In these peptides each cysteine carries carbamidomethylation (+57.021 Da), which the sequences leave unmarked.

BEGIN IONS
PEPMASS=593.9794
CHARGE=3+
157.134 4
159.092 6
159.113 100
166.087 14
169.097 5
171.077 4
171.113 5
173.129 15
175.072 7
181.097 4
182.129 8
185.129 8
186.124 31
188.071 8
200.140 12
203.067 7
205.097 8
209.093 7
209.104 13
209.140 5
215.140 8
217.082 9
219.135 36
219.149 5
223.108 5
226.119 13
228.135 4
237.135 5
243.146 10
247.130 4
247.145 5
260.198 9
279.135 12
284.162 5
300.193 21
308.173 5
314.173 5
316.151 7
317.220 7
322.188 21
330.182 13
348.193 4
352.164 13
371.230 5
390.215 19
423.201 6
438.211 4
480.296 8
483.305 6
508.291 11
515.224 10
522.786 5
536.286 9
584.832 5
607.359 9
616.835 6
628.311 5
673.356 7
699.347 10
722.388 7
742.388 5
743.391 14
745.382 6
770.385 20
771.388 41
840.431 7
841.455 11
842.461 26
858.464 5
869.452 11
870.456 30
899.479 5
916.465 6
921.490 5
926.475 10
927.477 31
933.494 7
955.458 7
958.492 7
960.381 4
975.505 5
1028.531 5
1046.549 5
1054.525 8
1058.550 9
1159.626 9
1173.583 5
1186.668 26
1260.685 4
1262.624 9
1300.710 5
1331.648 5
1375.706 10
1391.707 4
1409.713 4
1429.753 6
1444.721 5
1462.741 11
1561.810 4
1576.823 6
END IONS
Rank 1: SVIAHVDHGKSTLTDSL (85%); else IAHVDHGKSTLTDSLVS (15%)
Chemical formula: C76H126N22O27; Theoretical neutral mass: 1778.9163 Da; Precursor error: +0.1 ppm; Backbone bonds with an ion: 9 of 16; Source protein: Elongation factor 2 (eef-2, P29691); Location: 23-39; Species: Caenorhabditis elegans; Measured neutral mass: 1778.916 Da; Cleavage: one end was not made by the enzyme
Annotated peaks (top candidate): 159.113 (a2) | 169.097 (b2-H2O) | 219.135 (y2) | 300.193 (b3) | 308.173 (int(AHV)) | 316.151 (y3-H2O) | 322.188 (int(IAH)) | 352.164 (int(HVD)) | 371.230 (b4) | 423.201 (int(AHVD)) | 438.211 (int(DHGK)) | 480.296 (a5) | 508.291 (b5) | 522.786 (b10^2) | 607.359 (b6) | 628.311 (y12-NH3^2) | 722.388 (b7) | 916.465 (b9) | 921.490 (y9) | 1058.550 (y10) | 1173.583 (y11) | 1391.707 (y13-H2O) | 1409.713 (y13) | 1429.753 (b14-NH3) | 1462.741 (y14-H2O) | 1561.810 (b15) | 1576.823 (y15-NH3)

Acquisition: Organism of origin: Caenorhabditis elegans. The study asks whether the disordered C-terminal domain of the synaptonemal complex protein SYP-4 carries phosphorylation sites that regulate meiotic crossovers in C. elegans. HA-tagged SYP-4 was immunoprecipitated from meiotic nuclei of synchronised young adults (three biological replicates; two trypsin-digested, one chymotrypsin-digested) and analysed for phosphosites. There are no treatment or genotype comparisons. Recorded for this sample: strain: syp-4::ha(ie29); gfp::cosa-1(meIs8); genotype: HA-tagged SYP-4, GFP-tagged COSA-1; material: meiotic nuclei from germline; time: young adult (48 hours after L1); medium: peptone-enriched nematode growth medium with E. coli OP50; treatment: bait: anti-HA antibody (SYP-4::HA); extract: anti-HA immunoprecipitation, in-gel digestion. The peptides come from proteins digested with chymotrypsin.